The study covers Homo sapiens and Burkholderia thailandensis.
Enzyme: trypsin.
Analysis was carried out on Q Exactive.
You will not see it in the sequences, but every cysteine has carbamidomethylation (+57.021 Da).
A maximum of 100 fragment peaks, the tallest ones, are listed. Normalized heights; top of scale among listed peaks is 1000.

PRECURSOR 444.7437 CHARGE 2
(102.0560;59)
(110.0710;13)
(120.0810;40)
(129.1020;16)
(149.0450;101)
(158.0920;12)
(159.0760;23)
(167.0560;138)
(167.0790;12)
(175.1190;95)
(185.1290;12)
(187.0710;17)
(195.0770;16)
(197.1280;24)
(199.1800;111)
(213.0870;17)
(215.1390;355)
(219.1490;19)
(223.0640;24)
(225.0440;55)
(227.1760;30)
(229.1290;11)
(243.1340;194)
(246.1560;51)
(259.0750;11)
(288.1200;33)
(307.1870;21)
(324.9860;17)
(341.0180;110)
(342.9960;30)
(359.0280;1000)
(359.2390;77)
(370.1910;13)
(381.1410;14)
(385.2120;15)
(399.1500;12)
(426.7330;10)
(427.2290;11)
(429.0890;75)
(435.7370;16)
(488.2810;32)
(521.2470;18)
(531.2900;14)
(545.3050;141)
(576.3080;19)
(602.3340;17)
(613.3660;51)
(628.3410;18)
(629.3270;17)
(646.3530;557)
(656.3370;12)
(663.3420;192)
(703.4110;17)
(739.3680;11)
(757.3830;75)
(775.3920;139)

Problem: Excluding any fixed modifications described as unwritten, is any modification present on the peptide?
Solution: No, none to report.

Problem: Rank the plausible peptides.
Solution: LETGEIAR
Estimated confidence: very high
Not ruled out: -

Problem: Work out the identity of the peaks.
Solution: 102.0560 = immonium E, 158.0920 = y1-NH3+, 159.0760 = TG internal, 175.1190 = y1+, 185.1290 = IA internal, 187.0710 = GE internal, 215.1390 = a2+, 229.1290 = y2-NH3+, 243.1340 = b2+, 246.1560 = y2+, 288.1200 = ETG internal, 359.2390 = y3+, 435.7370 = precursor-H2O++, 488.2810 = y4+, 545.3050 = y5+, 628.3410 = y6-H2O+, 629.3270 = y6-NH3+, 646.3530 = y6+, 757.3830 = y7-H2O+, 775.3920 = y7+

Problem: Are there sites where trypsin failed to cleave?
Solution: Zero missed sites.

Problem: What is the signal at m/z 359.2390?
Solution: Peak at m/z 359.2390, assigned y3+: the last 3 residues (IAR), charge 1+.

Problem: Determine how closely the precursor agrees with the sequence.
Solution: Since the calculated m/z is 444.7429, the error works out to +1.8 ppm.

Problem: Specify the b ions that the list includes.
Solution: b2.